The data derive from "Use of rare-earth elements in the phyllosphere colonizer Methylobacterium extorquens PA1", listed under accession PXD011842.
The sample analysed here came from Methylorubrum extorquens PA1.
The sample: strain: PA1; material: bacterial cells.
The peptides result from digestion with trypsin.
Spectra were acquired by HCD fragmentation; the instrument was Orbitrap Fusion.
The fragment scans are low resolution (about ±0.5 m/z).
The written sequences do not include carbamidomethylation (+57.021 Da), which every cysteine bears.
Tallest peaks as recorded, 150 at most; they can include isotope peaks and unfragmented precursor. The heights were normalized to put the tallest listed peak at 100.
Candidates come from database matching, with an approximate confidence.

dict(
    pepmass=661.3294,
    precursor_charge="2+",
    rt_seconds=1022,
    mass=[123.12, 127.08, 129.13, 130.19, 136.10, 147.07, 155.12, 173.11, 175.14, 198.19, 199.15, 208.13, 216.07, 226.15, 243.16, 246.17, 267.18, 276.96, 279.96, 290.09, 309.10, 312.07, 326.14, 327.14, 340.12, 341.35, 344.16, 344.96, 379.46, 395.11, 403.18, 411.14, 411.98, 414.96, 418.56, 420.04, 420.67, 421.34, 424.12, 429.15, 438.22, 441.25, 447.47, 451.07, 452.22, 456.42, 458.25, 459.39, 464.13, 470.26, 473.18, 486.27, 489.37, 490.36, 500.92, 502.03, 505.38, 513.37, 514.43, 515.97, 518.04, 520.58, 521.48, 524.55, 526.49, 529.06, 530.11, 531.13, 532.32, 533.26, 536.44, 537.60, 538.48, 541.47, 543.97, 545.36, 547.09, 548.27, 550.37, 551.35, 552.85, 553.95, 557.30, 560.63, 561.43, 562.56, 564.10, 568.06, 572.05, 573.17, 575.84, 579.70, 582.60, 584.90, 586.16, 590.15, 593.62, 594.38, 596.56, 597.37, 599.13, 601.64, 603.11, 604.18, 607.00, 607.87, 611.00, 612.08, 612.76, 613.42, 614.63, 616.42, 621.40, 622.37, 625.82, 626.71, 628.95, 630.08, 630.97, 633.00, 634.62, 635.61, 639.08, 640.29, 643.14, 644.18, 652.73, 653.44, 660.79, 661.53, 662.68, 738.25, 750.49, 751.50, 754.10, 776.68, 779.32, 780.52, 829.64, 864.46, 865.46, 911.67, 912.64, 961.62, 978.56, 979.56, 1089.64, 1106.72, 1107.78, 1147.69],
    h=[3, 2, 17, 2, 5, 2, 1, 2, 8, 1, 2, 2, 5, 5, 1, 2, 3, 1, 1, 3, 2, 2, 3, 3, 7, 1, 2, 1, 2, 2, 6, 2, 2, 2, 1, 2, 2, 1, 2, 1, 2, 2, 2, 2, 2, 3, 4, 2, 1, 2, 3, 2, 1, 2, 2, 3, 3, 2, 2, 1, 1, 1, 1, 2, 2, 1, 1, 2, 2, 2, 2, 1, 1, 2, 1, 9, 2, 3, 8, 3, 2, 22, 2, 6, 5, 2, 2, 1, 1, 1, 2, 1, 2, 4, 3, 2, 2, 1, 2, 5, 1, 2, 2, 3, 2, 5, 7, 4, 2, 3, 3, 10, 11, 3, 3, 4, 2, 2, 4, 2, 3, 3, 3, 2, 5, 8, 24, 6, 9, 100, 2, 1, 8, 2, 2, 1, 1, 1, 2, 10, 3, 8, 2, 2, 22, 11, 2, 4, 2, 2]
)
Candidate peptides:
#1 TNKNNEAFIDR (0.99)
Bonds covered: 10 of 10
Protein match: PrkA family serine protein kinase (BK022_07615, A0A1S1P685)
Position in protein: 319-329
Protein's organism: Methylorubrum extorquens
Residues whose order the peaks leave open: none
Interpreted peaks: 175.14 y1, 290.09 y2, 403.18 y3, 550.37 y4, 621.40 y5, 750.49 y6, 864.46 y7, 978.56 y8, 1106.72 y9, 553.95 y9(2+), 611.00 y10(2+), 216.07 b2, 344.16 b3, 458.25 b4, 1147.69 b10, 532.32 y4-H2O, 198.19 b2-H2O, 199.15 b2-NH3, 326.14 b3-H2O, 441.25 b4-NH3, 652.73 precursor-H2O(2+), 551.35 y4 iso1, 622.37 y5 iso1, 751.50 y6 iso1, 865.46 y7 iso1, 979.56 y8 iso1, 1107.78 y9 iso1